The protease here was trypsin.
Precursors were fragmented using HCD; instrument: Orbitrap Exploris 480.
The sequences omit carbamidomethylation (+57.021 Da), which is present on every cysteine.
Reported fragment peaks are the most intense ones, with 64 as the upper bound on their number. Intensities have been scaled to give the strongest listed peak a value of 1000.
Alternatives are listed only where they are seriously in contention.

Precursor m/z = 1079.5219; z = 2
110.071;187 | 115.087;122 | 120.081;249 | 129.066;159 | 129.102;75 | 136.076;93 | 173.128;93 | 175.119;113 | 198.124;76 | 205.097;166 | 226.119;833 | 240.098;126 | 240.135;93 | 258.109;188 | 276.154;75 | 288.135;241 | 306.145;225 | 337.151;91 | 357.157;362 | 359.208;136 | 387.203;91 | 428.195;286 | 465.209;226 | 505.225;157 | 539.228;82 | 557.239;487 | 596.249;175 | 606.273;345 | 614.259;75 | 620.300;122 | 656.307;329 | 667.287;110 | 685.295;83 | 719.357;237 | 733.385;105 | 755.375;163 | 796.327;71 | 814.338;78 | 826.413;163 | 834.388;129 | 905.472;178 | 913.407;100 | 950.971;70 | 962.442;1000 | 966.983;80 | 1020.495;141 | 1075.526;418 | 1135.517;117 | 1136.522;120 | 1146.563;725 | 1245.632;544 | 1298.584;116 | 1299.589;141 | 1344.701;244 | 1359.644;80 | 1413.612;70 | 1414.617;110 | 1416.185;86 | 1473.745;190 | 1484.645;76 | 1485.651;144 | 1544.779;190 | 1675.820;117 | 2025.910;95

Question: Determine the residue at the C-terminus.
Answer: Lysine (K)

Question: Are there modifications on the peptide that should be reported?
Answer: No reportable modification.

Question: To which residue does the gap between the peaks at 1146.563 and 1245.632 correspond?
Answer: Spacing 99.069 -> valine (V), residue mass 99.068.

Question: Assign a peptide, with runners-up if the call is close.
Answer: EQPQMAEVVAIGADITNDEK (near certain)

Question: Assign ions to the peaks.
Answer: 129.066 int(GA), 129.102 y1-H2O, 198.124 int(QP-CO), 226.119 int(QP), 240.098 b2-H2O, 258.109 b2, 276.154 y2, 337.151 b3-H2O, 357.157 int(PQM), 428.195 int(PQMA), 465.209 b4-H2O, 505.225 y4, 557.239 int(PQMAE), 596.249 b5-H2O, 606.273 y5, 614.259 b5, 656.307 int(PQMAEV), 667.287 b6-H2O, 685.295 b6, 719.357 y6, 796.327 b7-H2O, 814.338 b7, 834.388 y7, 913.407 b8, 950.971 y18^2+, 962.442 y9, 1075.526 y10, 1146.563 y11, 1245.632 y12, 1344.701 y13, 1473.745 y14, 1544.779 y15, 1675.820 y16
Likely also present: FGTVLENVVLHPDTQVADYDDATLTENTR/3 at m/z 1078.53, with 175.119 y1, 205.097 b2, 306.145 b3, 620.300 y5, 733.385 y6, 905.472 y8, 1020.495 y9, 1135.517 y10, 1298.584 y11, 1413.612 y12, 1484.645 y13